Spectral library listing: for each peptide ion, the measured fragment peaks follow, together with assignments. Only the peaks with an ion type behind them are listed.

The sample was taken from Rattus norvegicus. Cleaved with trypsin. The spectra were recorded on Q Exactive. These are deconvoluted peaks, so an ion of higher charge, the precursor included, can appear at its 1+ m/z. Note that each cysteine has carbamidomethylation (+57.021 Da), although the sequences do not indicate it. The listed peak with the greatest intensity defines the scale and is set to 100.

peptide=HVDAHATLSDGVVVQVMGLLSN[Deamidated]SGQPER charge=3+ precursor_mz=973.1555
212.102 | 6 b4++
228.134 | 13 int VQ
237.134 | 5 b2
283.140 | 6 int GQP
327.201 | 9 int VVQ
384.188 | 7 y3-NH3
401.214 | 18 y3
560.263 | 9 b5
586.292 | 8 y5
593.292 | 8 b12-H2O++
631.294 | 6 b6
673.324 | 72 y6
770.336 | 7 y7-H2O
788.353 | 32 y7
827.412 | 6 b8-H2O
845.421 | 6 b8
875.384 | 57 y8
880.451 | 5 b17++
932.459 | 5 b9
988.472 | 30 y9
1047.490 | 14 b10
1086.493 | 9 b11-H2O
1101.551 | 8 y10
1104.504 | 93 b11
1158.573 | 55 y11
1175.580 | 38 a12
1203.575 | 100 b12
1289.614 | 47 y12
1302.640 | 67 b13
1388.689 | 14 y13
1401.710 | 39 b14
1499.729 | 5 y14-NH3
1516.752 | 5 y14
1529.764 | 34 b15
1615.810 | 5 y15
1628.838 | 14 b16
ID confidence: very strong, 99%

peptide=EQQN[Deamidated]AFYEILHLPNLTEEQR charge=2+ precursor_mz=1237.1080
251.150 | 2 int LH
303.177 | 7 y2
364.233 | 2 int ILH
368.156 | 4 b3-H2O
386.161 | 1 b3
432.219 | 4 y3
440.180 | 2 int FYE
554.220 | 6 b5-H2O
555.211 | 2 b5-NH3
561.263 | 3 y4
572.227 | 3 b5
662.309 | 4 y5
701.285 | 5 b6-H2O
775.393 | 4 y6
864.349 | 3 b7-H2O
865.337 | 2 b7-NH3
882.367 | 2 b7
889.430 | 4 y7
942.468 | 3 y15-H2O++
951.479 | 2 y15++
969.460 | 5 y8-NH3
986.489 | 100 y8
987.012 | 7 y16++
993.398 | 2 b8-H2O
1044.533 | 3 y17++
1081.556 | 3 y9-H2O
1099.569 | 38 y9
1100.044 | 2 y18-NH3++
1124.503 | 4 b9
1346.643 | 4 a11
1349.715 | 28 y11
1356.623 | 4 b11-H2O
1374.635 | 8 b11
1459.714 | 4 a12
1462.799 | 13 y12
1469.718 | 4 b12-H2O
1487.718 | 8 b12
1591.842 | 13 y13
1754.902 | 16 y14
1901.984 | 9 y15
1973.034 | 2 y16
2088.060 | 3 y17
ID confidence: very strong, 99%

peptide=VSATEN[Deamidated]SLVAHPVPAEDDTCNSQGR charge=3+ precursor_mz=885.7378
187.107 | 12 b2
203.102 | 3 int TE-CO
209.103 | 4 int AH
213.086 | 2 int TE-H2O
231.097 | 4 int TE
232.140 | 3 y2
235.118 | 3 int HP
240.134 | 11 b3-H2O
242.112 | 4 int SAT-H2O
260.122 | 3 int SAT
298.140 | 4 int PAE
308.172 | 5 int VAH
334.187 | 4 int HPV
341.181 | 4 b4-H2O
346.124 | 3 int TEN[Deamidated]
359.192 | 3 b4
389.166 | 3 int SATE
405.221 | 2 int VAHP
447.232 | 7 y4
721.301 | 4 y6
822.349 | 17 y7
832.860 | 2 y15-H2O++
937.380 | 9 y8
1052.401 | 9 y9
1148.997 | 2 y21++
1191.029 | 2 y22-NH3++
1252.484 | 4 y11
1331.521 | 4 y12-H2O
1349.532 | 94 y12
1448.606 | 7 y13
1528.637 | 5 y14-NH3
1545.655 | 100 y14
1665.697 | 6 y15-NH3
1682.719 | 17 y15
1753.768 | 3 y16
1852.817 | 8 y17
2052.931 | 10 y19
2167.967 | 14 y20
2297.015 | 6 y21
2398.054 | 17 y22
2469.094 | 15 y23
2556.120 | 14 y24
ID confidence: strong, 95%

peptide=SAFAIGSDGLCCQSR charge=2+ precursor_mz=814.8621
120.081 | 55 Imm-F
131.082 | 6 a2
157.133 | 5 int AI-CO
159.077 | 8 b2
175.119 | 7 y1
185.128 | 3 int AI
191.118 | 6 int AF-CO
219.113 | 10 int AF
262.152 | 3 y2
288.134 | 5 b3-H2O
290.149 | 4 int AFA
306.144 | 50 b3
349.187 | 6 a4
359.170 | 5 b4-H2O
373.179 | 2 y3-NH3
377.181 | 30 b4
390.207 | 3 y3
490.266 | 2 b5
550.239 | 6 y4
710.268 | 12 y5
823.348 | 5 y6
880.376 | 41 y7
995.404 | 9 y8
1082.436 | 21 y9
1121.447 | 4 y10-H2O
1122.437 | 4 y10-NH3
1139.453 | 100 y10
1252.534 | 26 y11
1323.582 | 10 y12
ID confidence: very strong, 99%

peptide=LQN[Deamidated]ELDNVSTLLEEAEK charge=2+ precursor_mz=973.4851
147.113 | 18 y1
201.123 | 6 int LD-CO
214.154 | 7 a2
217.081 | 10 int N[Deamidated]E-CO
225.123 | 32 b2-NH3
229.117 | 9 int LD
242.149 | 83 b2
243.131 | 10 int EL
244.091 | 8 int QN[Deamidated]
245.076 | 22 int N[Deamidated]E
258.144 | 12 y2-H2O
259.092 | 8 int EE
276.155 | 10 y2
284.159 | 7 int STL-H2O
302.171 | 6 int STL
330.129 | 6 int EEA
340.150 | 8 b3-NH3
343.160 | 8 int LDN
347.192 | 28 y3
355.124 | 6 int QN[Deamidated]E-H2O
357.175 | 10 b3
358.162 | 13 int N[Deamidated]EL
373.135 | 9 int QN[Deamidated]E
458.226 | 14 y4-H2O
468.208 | 7 b4-H2O
469.193 | 13 b4-NH3
473.188 | 7 int N[Deamidated]ELD
476.235 | 29 y4
486.219 | 10 b4
605.277 | 41 y5
718.361 | 41 y6
831.448 | 21 y7
908.433 | 8 y16-NH3++
932.491 | 24 y8
1001.505 | 6 y9-H2O
1019.523 | 100 y9
1118.598 | 21 y10
1232.633 | 29 y11
1347.663 | 42 y12
1460.747 | 40 y13
1704.817 | 63 y15
ID confidence: very strong, 99%

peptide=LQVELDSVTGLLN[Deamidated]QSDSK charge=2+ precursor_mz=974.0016
147.113 | 5 y1
183.112 | 4 int VT-H2O
200.139 | 5 int QV-CO
201.124 | 6 int VT
214.154 | 5 a2
216.134 | 4 y2-H2O
225.123 | 21 b2-NH3
228.134 | 7 int QV
229.118 | 20 int VE
234.144 | 18 y2
242.149 | 100 b2
243.131 | 4 int EL
244.092 | 6 int N[Deamidated]Q
272.160 | 4 int TGL
324.189 | 4 b3-NH3
339.166 | 4 int QVE-H2O
341.218 | 23 b3
349.171 | 8 y3
357.176 | 10 int QVE
436.204 | 30 y4
442.267 | 4 a4
446.149 | 5 int N[Deamidated]QSD
452.251 | 4 b4-H2O
453.234 | 6 b4-NH3
457.229 | 6 int VELD
470.260 | 19 b4
546.252 | 11 y5-H2O
547.235 | 21 y5-NH3
564.261 | 60 y5
583.343 | 4 b5
661.276 | 7 y6-H2O
662.264 | 6 y6-NH3
679.287 | 93 y6
774.357 | 7 y7-H2O
792.372 | 41 y7
905.457 | 11 y8
962.476 | 37 y9
1045.514 | 6 y10-H2O
1063.525 | 56 y10
1162.592 | 12 y11
1231.619 | 4 y12-H2O
1249.625 | 21 y12
1364.651 | 25 y13
1477.738 | 17 y14
1588.772 | 6 y15-H2O
1606.773 | 14 y15
1705.850 | 7 y16
ID confidence: very strong, 99%